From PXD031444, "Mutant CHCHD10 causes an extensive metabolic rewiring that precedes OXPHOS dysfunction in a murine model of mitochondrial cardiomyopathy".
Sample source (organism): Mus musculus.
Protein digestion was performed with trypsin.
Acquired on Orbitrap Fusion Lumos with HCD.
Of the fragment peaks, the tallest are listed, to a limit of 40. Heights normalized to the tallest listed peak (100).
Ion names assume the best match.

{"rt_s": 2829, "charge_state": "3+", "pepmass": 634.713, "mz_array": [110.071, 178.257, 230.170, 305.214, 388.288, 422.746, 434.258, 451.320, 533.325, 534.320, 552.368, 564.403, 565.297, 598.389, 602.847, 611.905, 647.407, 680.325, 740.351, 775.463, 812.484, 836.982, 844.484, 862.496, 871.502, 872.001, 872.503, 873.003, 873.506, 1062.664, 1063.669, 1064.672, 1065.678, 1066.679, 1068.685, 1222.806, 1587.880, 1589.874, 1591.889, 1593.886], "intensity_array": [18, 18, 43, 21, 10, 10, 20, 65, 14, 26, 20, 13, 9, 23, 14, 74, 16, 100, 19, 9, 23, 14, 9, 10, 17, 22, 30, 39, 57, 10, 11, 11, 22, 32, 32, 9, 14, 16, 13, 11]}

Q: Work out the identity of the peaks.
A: y1 +K(tmtpro) 451.320, y2 +L 564.403, y5 +PEK(tmtpro) 1222.806, y5^2 611.905, b1 +(tmtpro)-E 434.258, b2 +M 565.297, b3 +D 680.325, whole tag 305.214

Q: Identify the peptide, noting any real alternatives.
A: (tmtpro)-EMDPEK(tmtpro)LK(tmtpro) 98%

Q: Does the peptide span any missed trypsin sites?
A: The sequence shows 1: after K6.

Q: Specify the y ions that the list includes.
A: y1, y2 and y5.

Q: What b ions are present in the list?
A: b1, b2 and b3.

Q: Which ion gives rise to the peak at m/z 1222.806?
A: The peak at m/z 1222.806 is assigned to y5, which represents the last 5 residues (PEKLK), charge 1+.